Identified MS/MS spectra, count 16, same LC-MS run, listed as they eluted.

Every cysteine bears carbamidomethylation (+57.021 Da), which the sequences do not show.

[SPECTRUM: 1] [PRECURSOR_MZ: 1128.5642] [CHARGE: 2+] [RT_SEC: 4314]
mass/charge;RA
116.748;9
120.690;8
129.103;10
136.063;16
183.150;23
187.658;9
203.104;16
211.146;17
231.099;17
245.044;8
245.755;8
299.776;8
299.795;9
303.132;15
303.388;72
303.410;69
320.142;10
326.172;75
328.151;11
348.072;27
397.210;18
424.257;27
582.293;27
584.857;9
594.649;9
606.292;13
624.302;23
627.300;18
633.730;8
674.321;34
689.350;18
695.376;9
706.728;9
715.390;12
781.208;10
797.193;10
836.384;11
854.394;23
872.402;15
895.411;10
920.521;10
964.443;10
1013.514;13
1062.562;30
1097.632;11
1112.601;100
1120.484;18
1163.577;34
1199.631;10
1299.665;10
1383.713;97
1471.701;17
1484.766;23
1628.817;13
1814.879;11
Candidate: TEPLDAGSTPSSPPTKPVTAQSS as its M+1 isotope
Match probability: 0.90
Not ruled out: nothing close
Modified residues: none; Share of listed intensity explained: 44%; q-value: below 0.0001
Matched peaks:
- a2, 203.104
- b2, 231.099
- y3-H2O, 303.132
- int PLD, 326.172
- b3, 328.151
- int PLDA, 397.210
- int PPTK, 424.257
- b6, 627.300
- y7, 689.350
- b9-H2O, 854.394
- b9, 872.402
- y11, 1112.601
- y12, 1199.631
- y14, 1383.713
- y15, 1484.766
- y17, 1628.817
- y19, 1814.879

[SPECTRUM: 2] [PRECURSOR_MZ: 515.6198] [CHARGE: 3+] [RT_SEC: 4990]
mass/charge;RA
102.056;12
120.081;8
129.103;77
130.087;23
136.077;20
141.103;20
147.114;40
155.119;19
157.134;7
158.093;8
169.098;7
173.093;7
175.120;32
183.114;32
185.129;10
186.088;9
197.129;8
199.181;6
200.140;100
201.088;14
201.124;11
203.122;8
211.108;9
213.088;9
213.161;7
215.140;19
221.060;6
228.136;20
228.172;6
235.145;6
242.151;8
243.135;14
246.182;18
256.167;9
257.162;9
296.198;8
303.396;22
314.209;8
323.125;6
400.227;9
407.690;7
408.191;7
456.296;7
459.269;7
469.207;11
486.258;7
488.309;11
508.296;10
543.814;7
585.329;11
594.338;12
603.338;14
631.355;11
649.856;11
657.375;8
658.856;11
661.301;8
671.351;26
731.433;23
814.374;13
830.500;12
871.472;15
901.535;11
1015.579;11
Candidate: NLETANAVKDEIVK as its M+1 isotope
Match probability: 0.99
Not ruled out: nothing close
Modified residues: none; Share of listed intensity explained: 48%; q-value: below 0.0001
Matched peaks:
- E immonium, 102.056
- y1-H2O, 129.103
- y1-NH3, 130.087
- y1, 147.114
- a2, 200.140
- b2-NH3, 211.108
- b2, 228.136
- y2-H2O, 228.172
- y2, 246.182
- int KDEI, 486.258
- y4, 488.309
- y9++, 508.296
- y10++, 543.814
- y5-H2O, 585.329
- y11++, 594.338
- y5, 603.338
- y12-H2O++, 649.856
- y12++, 658.856
- y6, 731.433
- y7, 830.500
- y8, 901.535
- y9, 1015.579

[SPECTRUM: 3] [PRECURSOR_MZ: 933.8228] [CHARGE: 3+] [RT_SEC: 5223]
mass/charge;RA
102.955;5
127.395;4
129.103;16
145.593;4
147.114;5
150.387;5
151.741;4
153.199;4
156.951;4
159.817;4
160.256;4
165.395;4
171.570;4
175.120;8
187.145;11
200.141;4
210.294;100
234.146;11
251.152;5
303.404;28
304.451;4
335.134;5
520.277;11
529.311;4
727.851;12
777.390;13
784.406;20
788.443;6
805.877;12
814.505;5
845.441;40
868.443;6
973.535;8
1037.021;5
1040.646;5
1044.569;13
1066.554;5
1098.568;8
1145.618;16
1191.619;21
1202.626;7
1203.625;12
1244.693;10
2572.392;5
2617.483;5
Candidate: TIMAAHRGEVVCEVVTAKPLDASQSK as its M+2 isotope
Match probability: 0.90
Not ruled out: nothing close
Modified residues: only the fixed ones; Share of listed intensity explained: 36%; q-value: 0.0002
Matched peaks:
- y1-H2O, 129.103
- y1, 147.114
- a2, 187.145
- y2, 234.146
- y5, 520.277
- b13++, 727.851
- b14++, 777.390
- y8, 845.441
- b16-H2O++, 868.443
- y9, 973.535
- y10, 1044.569
- b10, 1066.554
- y11, 1145.618
- y12, 1244.693

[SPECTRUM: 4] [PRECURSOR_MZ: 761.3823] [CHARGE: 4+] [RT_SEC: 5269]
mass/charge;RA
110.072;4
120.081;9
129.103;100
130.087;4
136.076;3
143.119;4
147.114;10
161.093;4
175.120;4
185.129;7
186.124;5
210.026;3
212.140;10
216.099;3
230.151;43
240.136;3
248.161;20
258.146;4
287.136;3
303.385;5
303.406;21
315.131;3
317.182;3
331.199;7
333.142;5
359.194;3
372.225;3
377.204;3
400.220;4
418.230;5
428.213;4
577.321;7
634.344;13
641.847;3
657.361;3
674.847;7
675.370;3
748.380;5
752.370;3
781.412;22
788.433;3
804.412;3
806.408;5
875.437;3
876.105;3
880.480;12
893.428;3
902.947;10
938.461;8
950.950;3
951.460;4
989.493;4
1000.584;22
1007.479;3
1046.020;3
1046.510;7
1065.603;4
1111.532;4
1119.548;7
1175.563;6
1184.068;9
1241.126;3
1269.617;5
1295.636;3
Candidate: TKTSSGIEFNTAGHSNQESGKVFGSLETK as its M+1 isotope
Match probability: 0.99
Not ruled out: nothing close
Modified residues: none; Share of listed intensity explained: 70%; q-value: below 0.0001
Matched peaks:
- H immonium, 110.072
- F immonium, 120.081
- y1-H2O, 129.103
- y1-NH3, 130.087
- y1, 147.114
- int GK, 186.124
- b2-H2O, 212.140
- int NT, 216.099
- b2, 230.151
- int SGI-H2O, 240.136
- y2, 248.161
- int SGI, 258.146
- int NTA, 287.136
- int KTS, 317.182
- b3, 331.199
- int TSSG, 333.142
- y3-H2O, 359.194
- int SGKV, 372.225
- y3, 377.204
- b4-H2O, 400.220
- b4, 418.230
- y5, 577.321
- y6, 634.344
- b7-H2O, 657.361
- b7, 675.370
- y7, 781.412
- b8, 804.412
- y8, 880.480
- y17++, 902.947
- y18++, 938.461
- y20++, 1046.020
- y10, 1065.603
- y21++, 1119.548
- y22-NH3++, 1175.563
- y22++, 1184.068

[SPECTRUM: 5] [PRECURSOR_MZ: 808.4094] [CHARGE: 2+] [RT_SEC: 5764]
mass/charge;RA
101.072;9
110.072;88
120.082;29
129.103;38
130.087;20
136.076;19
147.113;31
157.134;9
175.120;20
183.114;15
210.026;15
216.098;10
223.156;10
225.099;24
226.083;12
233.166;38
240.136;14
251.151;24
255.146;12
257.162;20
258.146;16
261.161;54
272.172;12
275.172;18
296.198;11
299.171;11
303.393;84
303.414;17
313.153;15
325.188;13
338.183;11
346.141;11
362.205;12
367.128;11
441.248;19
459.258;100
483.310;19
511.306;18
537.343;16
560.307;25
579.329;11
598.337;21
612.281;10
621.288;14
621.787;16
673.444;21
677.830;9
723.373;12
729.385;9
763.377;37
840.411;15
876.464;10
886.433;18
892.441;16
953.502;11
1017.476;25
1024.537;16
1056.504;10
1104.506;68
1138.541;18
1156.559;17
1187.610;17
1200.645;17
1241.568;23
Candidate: LFLHSMYYTPSQK as its M+1 isotope
Match probability: 0.99
Not ruled out: nothing close
Modified residues: none; Share of listed intensity explained: 68%; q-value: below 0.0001
Matched peaks:
- Q immonium, 101.072
- H immonium, 110.072
- F immonium, 120.082
- y1-H2O, 129.103
- y1-NH3, 130.087
- Y immonium, 136.076
- y1, 147.113
- int SQ, 216.098
- int LH-CO, 223.156
- int HS, 225.099
- a2, 233.166
- int LH, 251.151
- y2-H2O, 257.162
- y2-NH3, 258.146
- b2, 261.161
- y2, 275.172
- int PSQ, 313.153
- int LHS, 338.183
- y3, 362.205
- y4-H2O, 441.248
- y4, 459.258
- a4, 483.310
- b4, 511.306
- y5, 560.307
- b5, 598.337
- y10-H2O++, 612.281
- y10++, 621.288
- y10++ 13C, 621.787
- y11++, 677.830
- y6, 723.373
- b6, 729.385
- y7, 886.433
- b7, 892.441
- y8, 1017.476
- y9, 1104.506
- b9-H2O, 1138.541
- b9, 1156.559
- y10, 1241.568

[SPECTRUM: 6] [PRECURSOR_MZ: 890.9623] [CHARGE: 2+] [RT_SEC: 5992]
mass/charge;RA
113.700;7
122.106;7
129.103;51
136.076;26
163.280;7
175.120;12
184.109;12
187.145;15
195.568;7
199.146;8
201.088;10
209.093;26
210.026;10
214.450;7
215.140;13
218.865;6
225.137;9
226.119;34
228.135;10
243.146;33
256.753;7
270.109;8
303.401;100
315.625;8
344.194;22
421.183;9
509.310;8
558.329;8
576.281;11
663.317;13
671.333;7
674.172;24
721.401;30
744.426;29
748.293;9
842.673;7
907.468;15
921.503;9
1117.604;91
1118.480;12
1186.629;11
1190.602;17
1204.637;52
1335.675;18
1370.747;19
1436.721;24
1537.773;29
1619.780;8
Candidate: NKTTMSPIADYVQGVR as its M+1 isotope
Match probability: 0.99
Not ruled out: nothing close
Modified residues: none; Share of listed intensity explained: 48%; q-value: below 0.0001
Matched peaks:
- Y immonium, 136.076
- y1, 175.120
- b2-H2O, 225.137
- b2-NH3, 226.119
- int VQ, 228.135
- b2, 243.146
- b3, 344.194
- b5, 576.281
- b6, 663.317
- y6, 721.401
- y8, 907.468
- y10, 1117.604
- y11-H2O, 1186.629
- y11, 1204.637
- y12, 1335.675
- y13, 1436.721
- y14, 1537.773

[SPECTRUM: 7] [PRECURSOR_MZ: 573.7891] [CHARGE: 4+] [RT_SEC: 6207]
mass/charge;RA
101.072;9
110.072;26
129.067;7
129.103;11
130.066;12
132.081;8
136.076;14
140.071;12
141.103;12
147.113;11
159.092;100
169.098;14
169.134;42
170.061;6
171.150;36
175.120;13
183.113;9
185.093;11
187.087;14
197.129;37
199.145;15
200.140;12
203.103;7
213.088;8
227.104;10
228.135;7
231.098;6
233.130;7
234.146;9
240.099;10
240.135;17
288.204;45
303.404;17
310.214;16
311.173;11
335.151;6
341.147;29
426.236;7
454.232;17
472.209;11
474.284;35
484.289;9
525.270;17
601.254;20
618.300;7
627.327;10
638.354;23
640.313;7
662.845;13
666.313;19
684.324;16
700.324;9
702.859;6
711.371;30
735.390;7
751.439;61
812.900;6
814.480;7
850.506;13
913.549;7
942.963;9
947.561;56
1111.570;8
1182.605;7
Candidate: ETPENLWPAAAYNVNHHLSK as its M+1 isotope
Match probability: 0.99
Not ruled out: nothing close
Modified residues: none; Share of listed intensity explained: 37%; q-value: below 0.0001
Matched peaks:
- H immonium, 110.072
- y1-H2O, 129.103
- Y immonium, 136.076
- y1, 147.113
- W immonium, 159.092
- a2, 203.103
- b2-H2O, 213.088
- b2, 231.098
- y2, 234.146
- int PAA, 240.135
- int PAAA, 311.173
- int PEN, 341.147
- int PENL, 454.232
- y4, 484.289
- y11++, 627.327
- int PENLW, 640.313
- y12++, 662.845
- b6-H2O, 666.313
- b6, 684.324
- y13-NH3++, 702.859
- y13++, 711.371
- y6, 735.390
- y9, 1111.570
- y10, 1182.605

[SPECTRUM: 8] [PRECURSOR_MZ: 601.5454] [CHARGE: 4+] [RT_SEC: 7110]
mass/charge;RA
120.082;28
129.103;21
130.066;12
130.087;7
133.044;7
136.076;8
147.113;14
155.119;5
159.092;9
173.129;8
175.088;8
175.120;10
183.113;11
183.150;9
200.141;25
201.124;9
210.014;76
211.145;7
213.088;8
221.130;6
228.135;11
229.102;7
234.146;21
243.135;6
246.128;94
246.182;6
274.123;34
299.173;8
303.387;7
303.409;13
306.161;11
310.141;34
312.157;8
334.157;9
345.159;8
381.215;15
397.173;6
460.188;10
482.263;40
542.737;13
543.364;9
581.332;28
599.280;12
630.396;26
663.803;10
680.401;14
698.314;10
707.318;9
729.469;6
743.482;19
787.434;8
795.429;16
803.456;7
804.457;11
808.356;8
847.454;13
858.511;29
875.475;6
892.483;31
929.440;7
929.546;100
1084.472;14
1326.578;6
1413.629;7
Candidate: FWAHEHFELESPPDVVTFSK as its M+1 isotope
Match probability: 0.99
Not ruled out: nothing close
Modified residues: none; Share of listed intensity explained: 37%; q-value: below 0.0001
Matched peaks:
- F immonium, 120.082
- y1-H2O, 129.103
- y1-NH3, 130.087
- y1, 147.113
- W immonium, 159.092
- y2, 234.146
- a2, 306.161
- int PPD, 310.141
- int PDV, 312.157
- b2, 334.157
- y3, 381.215
- int SPPD, 397.173
- y4, 482.263
- b8++, 542.737
- y5, 581.332
- b9++, 599.280
- b10++, 663.803
- y6, 680.401
- b11-H2O++, 698.314
- b11++, 707.318
- y7, 795.429
- b6, 808.356
- y8, 892.483
- b8, 1084.472
- b11, 1413.629

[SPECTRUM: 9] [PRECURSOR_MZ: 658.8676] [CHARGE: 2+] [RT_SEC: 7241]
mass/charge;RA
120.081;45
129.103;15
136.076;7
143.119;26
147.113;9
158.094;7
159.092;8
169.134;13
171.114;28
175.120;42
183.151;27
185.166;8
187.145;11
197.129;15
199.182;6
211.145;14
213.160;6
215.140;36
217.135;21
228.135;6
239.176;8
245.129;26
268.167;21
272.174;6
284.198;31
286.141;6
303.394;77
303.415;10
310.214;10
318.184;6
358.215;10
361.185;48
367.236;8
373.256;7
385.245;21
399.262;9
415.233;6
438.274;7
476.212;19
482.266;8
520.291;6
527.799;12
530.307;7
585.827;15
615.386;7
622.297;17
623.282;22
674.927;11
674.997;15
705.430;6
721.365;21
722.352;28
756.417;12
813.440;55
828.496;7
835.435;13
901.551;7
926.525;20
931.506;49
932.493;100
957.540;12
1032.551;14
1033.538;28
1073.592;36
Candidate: GLITPIVFN[Deamidated]ADR
Match probability: 0.99
Not ruled out: nothing close
Modified residues: deamidation on N9; Share of listed intensity explained: 39%; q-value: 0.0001
Matched peaks:
- F immonium, 120.081
- a2, 143.119
- y1-NH3, 158.094
- b2, 171.114
- y1, 175.120
- b3, 284.198
- int PIV, 310.214
- y3, 361.185
- b4-H2O, 367.236
- b4, 385.245
- y4, 476.212
- y5, 623.282
- y6, 722.352
- y7, 835.435
- y8, 932.493
- y9, 1033.538

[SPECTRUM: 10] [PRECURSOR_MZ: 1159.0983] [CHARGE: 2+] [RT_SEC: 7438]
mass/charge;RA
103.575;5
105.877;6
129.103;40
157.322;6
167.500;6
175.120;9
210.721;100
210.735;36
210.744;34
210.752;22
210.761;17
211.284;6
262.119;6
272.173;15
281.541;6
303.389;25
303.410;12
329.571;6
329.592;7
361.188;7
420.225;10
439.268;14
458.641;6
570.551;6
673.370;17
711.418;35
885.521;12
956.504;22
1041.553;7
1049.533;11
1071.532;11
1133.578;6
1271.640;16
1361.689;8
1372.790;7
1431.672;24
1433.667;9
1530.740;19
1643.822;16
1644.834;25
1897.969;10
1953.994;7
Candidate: SFKGPGVLVCSIDNMPTQLPR as its M+1 isotope
Match probability: 0.99
Not ruled out: nothing close
Modified residues: only the fixed ones; Share of listed intensity explained: 37%; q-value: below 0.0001
Matched peaks:
- y1, 175.120
- y2, 272.173
- b4, 420.225
- b7, 673.370
- y6, 711.418
- b9, 885.521
- y8, 956.504
- y19++, 1041.553
- y9, 1071.532
- y11, 1271.640
- y12, 1431.672
- y13, 1530.740
- y14, 1643.822
- y14 13C, 1644.834
- y18, 1953.994

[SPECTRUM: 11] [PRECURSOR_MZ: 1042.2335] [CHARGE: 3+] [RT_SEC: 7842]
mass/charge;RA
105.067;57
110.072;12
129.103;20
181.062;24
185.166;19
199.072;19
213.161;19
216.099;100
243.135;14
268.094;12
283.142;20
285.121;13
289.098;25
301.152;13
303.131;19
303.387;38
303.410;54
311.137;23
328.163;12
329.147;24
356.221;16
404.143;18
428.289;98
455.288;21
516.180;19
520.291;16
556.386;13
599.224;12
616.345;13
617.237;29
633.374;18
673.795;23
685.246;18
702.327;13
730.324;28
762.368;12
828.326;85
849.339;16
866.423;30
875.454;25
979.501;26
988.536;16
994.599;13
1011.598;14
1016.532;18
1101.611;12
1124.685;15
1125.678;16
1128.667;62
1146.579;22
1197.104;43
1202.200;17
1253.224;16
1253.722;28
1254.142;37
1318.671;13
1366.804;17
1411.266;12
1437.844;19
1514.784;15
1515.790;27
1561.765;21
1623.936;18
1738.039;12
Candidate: SQSSNDTFPTAIHISVALELNNNLKPAIK as its M+2 isotope
Match probability: 0.90
Not ruled out: nothing close
Modified residues: none; Share of listed intensity explained: 36%; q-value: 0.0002
Matched peaks:
- H immonium, 110.072
- y1-H2O, 129.103
- b2-NH3, 199.072
- b2, 216.099
- b3-H2O, 285.121
- b3, 303.131
- int LEL, 356.221
- int SSND, 404.143
- y4, 428.289
- int PTAIH, 520.291
- y5, 556.386
- int PTAIHI, 633.374
- b8-H2O, 849.339
- y9, 1011.598
- y10, 1124.685
- y21++, 1128.667
- y22++, 1202.200
- y11, 1253.722
- y12, 1366.804
- y13, 1437.844
- y15, 1623.936

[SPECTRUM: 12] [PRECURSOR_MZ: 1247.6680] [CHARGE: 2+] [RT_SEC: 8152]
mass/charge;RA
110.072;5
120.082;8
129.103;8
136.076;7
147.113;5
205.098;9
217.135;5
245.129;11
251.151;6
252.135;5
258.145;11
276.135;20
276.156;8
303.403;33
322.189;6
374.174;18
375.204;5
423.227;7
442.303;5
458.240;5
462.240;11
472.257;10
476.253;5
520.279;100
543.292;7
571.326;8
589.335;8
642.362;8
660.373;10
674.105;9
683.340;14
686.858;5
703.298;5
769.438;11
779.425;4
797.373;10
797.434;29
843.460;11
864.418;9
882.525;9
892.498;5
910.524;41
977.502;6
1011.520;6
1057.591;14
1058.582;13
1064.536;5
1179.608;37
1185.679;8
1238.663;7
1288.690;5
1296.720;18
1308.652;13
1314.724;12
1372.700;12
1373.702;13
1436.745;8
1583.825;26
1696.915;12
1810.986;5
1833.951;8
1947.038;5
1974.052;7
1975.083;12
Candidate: GFAVTLAHIFKEPATINYPFEK as its M+1 isotope
Match probability: 0.99
Not ruled out: nothing close
Modified residues: none; Share of listed intensity explained: 74%; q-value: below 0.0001
Matched peaks:
- H immonium, 110.072
- F immonium, 120.082
- y1-H2O, 129.103
- Y immonium, 136.076
- y1, 147.113
- b2, 205.098
- int PF-CO, 217.135
- int PF, 245.129
- int HI, 251.151
- y2-H2O, 258.145
- b3, 276.135
- y2, 276.156
- int LAH, 322.189
- int PFE, 374.174
- b4, 375.204
- y3, 423.227
- b5-H2O, 458.240
- b5, 476.253
- y4, 520.279
- b6-H2O, 571.326
- b6, 589.335
- b7-H2O, 642.362
- b7, 660.373
- y5, 683.340
- a8, 769.438
- b8-H2O, 779.425
- b8, 797.434
- a9, 882.525
- b9-H2O, 892.498
- b9, 910.524
- y8, 1011.520
- b10, 1057.591
- y9-H2O, 1064.536
- y10, 1179.608
- b11, 1185.679
- p-NH3++, 1238.663
- b12-H2O, 1296.720
- y11, 1308.652
- b12, 1314.724
- y12, 1436.745
- y13, 1583.825
- b17, 1810.986
- y15, 1833.951
- b18, 1974.052

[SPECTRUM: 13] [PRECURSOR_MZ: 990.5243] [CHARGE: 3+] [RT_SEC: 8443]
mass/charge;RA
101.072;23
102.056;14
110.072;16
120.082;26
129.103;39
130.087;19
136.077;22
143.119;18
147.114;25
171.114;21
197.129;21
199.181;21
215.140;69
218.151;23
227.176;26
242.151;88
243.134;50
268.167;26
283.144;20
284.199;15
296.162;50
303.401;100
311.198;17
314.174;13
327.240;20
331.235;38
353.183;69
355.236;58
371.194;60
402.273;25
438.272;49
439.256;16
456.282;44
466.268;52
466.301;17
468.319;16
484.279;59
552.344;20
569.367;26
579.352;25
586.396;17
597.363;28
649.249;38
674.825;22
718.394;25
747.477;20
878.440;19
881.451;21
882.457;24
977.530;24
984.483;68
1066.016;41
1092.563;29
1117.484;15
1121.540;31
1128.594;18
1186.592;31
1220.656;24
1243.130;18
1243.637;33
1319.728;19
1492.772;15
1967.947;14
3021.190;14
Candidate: ELAGILLQYPDTYGDVKDFEDIAALAK as its M+1 isotope
Match probability: 0.90
Not ruled out: nothing close
Modified residues: none; Share of listed intensity explained: 74%; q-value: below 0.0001
Matched peaks:
- Q immonium, 101.072
- a1, 102.056
- F immonium, 120.082
- y1-H2O, 129.103
- y1-NH3, 130.087
- Y immonium, 136.077
- int GI-CO, 143.119
- y1, 147.114
- int GI, 171.114
- int IL-CO, 199.181
- a2, 215.140
- y2, 218.151
- int IL, 227.176
- int LQ, 242.151
- b2, 243.134
- int GIL, 284.199
- b3-H2O, 296.162
- b3, 314.174
- y3, 331.235
- b4-H2O, 353.183
- int LLQ, 355.236
- b4, 371.194
- y4, 402.273
- y5-NH3, 456.282
- b5-H2O, 466.268
- int ILLQ, 468.319
- b5, 484.279
- y6-NH3, 569.367
- b6-H2O, 579.352
- y6, 586.396
- b6, 597.363
- int PDTYGD, 649.249
- y16++, 878.440
- y9, 977.530
- y18++, 984.483
- y19++, 1066.016
- y10, 1092.563
- y20-NH3++, 1121.540
- y21++, 1186.592
- y11, 1220.656
- y22++, 1243.130
- y22++ 13C, 1243.637
- y12, 1319.728

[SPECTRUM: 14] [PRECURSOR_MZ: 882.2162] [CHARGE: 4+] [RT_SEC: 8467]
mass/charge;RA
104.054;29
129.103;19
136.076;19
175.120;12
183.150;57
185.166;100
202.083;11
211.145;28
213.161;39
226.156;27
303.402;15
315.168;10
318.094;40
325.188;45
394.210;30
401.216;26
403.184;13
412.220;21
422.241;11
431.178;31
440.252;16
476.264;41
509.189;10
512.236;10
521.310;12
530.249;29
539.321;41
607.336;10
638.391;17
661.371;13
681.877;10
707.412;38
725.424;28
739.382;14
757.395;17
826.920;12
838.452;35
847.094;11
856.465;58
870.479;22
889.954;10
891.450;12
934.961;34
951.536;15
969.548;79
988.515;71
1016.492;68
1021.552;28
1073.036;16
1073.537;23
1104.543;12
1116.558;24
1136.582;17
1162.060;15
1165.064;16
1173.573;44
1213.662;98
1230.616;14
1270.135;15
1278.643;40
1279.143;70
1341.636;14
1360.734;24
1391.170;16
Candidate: VPAGTIVSMIPINSLYSEEYFPKPTEFLPER as its M+1 isotope
Match probability: 0.95
Not ruled out: nothing close
Modified residues: none; Share of listed intensity explained: 75%; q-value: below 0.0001
Matched peaks:
- M immonium, 104.054
- Y immonium, 136.076
- y1, 175.120
- int IP-CO, 183.150
- int IV-CO, 185.166
- int NS, 202.083
- int IP, 211.145
- int IV, 213.161
- int PK, 226.156
- int INS, 315.168
- b4, 325.188
- y3, 401.216
- int PINS, 412.220
- int PAGTI, 440.252
- int YSEE, 509.189
- b6-H2O, 521.310
- b6, 539.321
- y10++, 607.336
- b7, 638.391
- y5, 661.371
- b8-H2O, 707.412
- b8, 725.424
- y13++, 826.920
- b9-H2O, 838.452
- b9, 856.465
- y15++, 934.961
- b10-H2O, 951.536
- b10, 969.548
- y8, 988.515
- y16++, 1016.492
- y17++, 1073.036
- y17++ 13C, 1073.537
- y18++, 1116.558
- y19-NH3++, 1165.064
- y19++, 1173.573
- y10, 1213.662
- y21-NH3++, 1270.135
- y21++, 1278.643
- y21++ 13C, 1279.143
- y11, 1360.734

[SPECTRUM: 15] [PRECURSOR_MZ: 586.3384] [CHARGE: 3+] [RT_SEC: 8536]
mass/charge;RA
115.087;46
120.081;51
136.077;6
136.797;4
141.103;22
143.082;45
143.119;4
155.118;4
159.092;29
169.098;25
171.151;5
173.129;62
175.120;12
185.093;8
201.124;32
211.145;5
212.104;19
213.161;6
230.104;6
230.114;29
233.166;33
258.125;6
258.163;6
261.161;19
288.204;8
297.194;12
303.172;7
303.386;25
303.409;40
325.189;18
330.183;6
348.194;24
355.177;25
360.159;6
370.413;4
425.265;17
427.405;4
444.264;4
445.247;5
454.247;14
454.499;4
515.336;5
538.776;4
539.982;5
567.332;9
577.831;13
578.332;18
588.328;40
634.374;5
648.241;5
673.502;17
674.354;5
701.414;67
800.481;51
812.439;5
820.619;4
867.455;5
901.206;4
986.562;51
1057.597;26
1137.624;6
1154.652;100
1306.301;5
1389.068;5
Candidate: AASLFIPAWVLYHIR
Match probability: 0.99
Not ruled out: nothing close
Modified residues: none; Share of listed intensity explained: 81%; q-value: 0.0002
Matched peaks:
- a2, 115.087
- F immonium, 120.081
- Y immonium, 136.077
- int PA-CO, 141.103
- b2, 143.082
- W immonium, 159.092
- int PA, 169.098
- int SL-CO, 173.129
- y1, 175.120
- int SL, 201.124
- int IP, 211.145
- b3-H2O, 212.104
- int VL, 213.161
- b3, 230.114
- int LF-CO, 233.166
- int AW, 258.125
- int LF, 261.161
- y2, 288.204
- b4-H2O, 325.189
- int SLF-H2O, 330.183
- int SLF, 348.194
- int PAW, 355.177
- y3, 425.265
- int PAWV, 454.247
- int PAWVL, 567.332
- y9++, 577.831
- y9++ 13C, 578.332
- y4, 588.328
- y10++, 634.374
- y5, 701.414
- y6, 800.481
- y7, 986.562
- y8, 1057.597
- y9-NH3, 1137.624
- y9, 1154.652

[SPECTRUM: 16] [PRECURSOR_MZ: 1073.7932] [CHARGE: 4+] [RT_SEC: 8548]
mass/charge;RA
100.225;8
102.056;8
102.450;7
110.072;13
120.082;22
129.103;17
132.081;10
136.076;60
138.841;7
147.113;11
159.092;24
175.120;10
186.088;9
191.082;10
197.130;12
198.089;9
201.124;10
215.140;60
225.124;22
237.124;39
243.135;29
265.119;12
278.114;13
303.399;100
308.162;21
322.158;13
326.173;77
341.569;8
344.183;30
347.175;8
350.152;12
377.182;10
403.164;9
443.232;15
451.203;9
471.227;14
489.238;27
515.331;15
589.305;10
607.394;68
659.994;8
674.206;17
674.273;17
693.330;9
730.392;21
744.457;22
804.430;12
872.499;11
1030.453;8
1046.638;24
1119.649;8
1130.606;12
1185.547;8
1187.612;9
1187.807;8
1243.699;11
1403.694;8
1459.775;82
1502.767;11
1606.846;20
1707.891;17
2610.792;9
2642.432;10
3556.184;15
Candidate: ELTYWDTGLDYSLLHYIGQQSVTFPEDFNIHPHLLK as its M+2 isotope
Match probability: 0.90
Not ruled out: nothing close
Modified residues: none; Share of listed intensity explained: 61%; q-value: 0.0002
Matched peaks:
- a1, 102.056
- H immonium, 110.072
- F immonium, 120.082
- y1-H2O, 129.103
- Y immonium, 136.076
- y1, 147.113
- W immonium, 159.092
- int GQ, 186.088
- int SL, 201.124
- a2, 215.140
- b2-H2O, 225.124
- int TY-CO, 237.124
- b2, 243.135
- int TY, 265.119
- int YW-CO, 322.158
- b3-H2O, 326.173
- b3, 344.183
- int YW, 350.152
- int WDT, 403.164
- int TYW, 451.203
- b4-H2O, 489.238
- y5, 607.394
- b5, 693.330
- y12++, 730.392
- y6, 744.457
- y12, 1459.775
- y13, 1606.846
- y14, 1707.891

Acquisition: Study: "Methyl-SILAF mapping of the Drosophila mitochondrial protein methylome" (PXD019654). The material is from Drosophila melanogaster. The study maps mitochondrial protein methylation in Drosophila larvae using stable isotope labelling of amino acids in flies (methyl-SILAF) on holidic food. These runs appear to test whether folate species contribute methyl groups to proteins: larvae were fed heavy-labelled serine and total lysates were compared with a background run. The protein sample was treated with trypsin for digestion. Fragmentation method: HCD.